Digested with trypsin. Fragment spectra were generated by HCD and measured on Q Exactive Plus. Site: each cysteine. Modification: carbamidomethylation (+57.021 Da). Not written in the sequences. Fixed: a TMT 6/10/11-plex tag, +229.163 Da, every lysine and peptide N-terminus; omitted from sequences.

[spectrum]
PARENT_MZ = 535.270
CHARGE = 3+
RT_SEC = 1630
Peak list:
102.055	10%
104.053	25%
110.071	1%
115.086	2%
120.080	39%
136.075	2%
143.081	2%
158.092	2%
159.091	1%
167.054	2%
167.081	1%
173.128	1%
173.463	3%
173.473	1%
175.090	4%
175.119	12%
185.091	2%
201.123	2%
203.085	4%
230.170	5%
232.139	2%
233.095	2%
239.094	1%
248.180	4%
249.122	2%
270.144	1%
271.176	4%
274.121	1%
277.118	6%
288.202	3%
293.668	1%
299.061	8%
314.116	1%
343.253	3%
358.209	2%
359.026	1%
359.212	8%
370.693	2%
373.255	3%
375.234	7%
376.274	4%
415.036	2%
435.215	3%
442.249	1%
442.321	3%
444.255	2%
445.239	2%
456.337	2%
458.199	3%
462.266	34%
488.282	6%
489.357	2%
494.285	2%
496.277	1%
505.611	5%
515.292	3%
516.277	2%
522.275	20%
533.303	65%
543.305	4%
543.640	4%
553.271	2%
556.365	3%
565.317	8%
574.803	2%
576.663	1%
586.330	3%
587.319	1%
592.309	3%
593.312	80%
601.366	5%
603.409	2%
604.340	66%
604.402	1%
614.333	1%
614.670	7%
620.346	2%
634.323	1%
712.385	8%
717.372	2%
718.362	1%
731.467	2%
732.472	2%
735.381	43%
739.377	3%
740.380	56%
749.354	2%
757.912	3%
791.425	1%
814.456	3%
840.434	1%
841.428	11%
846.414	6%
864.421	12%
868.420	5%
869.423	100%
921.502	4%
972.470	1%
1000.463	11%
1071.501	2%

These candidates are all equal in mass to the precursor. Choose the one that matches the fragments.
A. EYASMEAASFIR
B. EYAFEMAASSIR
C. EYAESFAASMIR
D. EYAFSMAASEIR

Answer: B
How many b and y ions does each candidate match? 5 for A, 15 for B, 5 for C and 7 for D.

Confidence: 99%
What each peak is:
imm E 102.055
imm M 104.053
internal AA-CO 115.086
imm F 120.080
imm Y 136.075
internal AA 143.081
y1-NH3 158.092
internal SI-CO 173.128
internal MA-CO 175.090
y1 175.119
internal SI 201.123
internal MA 203.085
cleaved tag 230.170
internal FE-CO 249.122
y2-NH3 271.176
internal MAA 274.121
internal FE 277.118
y2 288.202
y6-H2O^2 293.668
y3-NH3 358.209
b1 359.212
y3 375.234
y4-H2O 444.255
y4-NH3 445.239
y4 462.266
a2 494.285
y5-H2O 515.292
y5-NH3 516.277
b2 522.275
y5 533.303
a3 565.317
y6-H2O 586.330
y6-NH3 587.319
b3 593.312
y6 604.340
a4 712.385
y7-H2O 717.372
y7 735.381
b4 740.380
a5 841.428
y8-H2O 846.414
y8 864.421
b5 869.423
a6 972.470
b6 1000.463
b7 1071.501